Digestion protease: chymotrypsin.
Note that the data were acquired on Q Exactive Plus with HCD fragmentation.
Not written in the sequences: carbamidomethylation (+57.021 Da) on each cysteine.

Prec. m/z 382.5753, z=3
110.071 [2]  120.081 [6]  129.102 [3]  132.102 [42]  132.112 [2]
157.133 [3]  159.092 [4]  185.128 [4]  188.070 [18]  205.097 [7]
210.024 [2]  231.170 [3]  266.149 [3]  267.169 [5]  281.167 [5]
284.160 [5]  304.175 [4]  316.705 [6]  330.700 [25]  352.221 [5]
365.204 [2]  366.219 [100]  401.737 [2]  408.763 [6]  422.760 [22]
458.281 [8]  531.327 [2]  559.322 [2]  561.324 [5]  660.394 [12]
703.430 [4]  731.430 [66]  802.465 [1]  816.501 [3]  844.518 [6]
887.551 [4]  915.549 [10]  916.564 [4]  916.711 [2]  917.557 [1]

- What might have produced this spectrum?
  1) HRAPVVAIAVL, 99%

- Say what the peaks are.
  {"110.071": "Imm-H", "132.102": "y1", "157.133": "int(AI-CO)", "185.128": "int(AI)", "231.170": "y2", "281.167": "b5^2+", "330.700": "b6^2+", "365.204": "b3", "366.219": "b7^2+", "422.760": "b8^2+", "458.281": "b9^2+", "561.324": "b5", "660.394": "b6", "731.430": "b7", "844.518": "b8", "887.551": "a9", "915.549": "b9"}

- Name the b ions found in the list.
  b3, b5, b6, b7, b8 and b9.

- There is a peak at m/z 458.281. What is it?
  The ion b9^2+ accounts for m/z 458.281: the first 9 residues (HRAPVVAIA), charge 2+.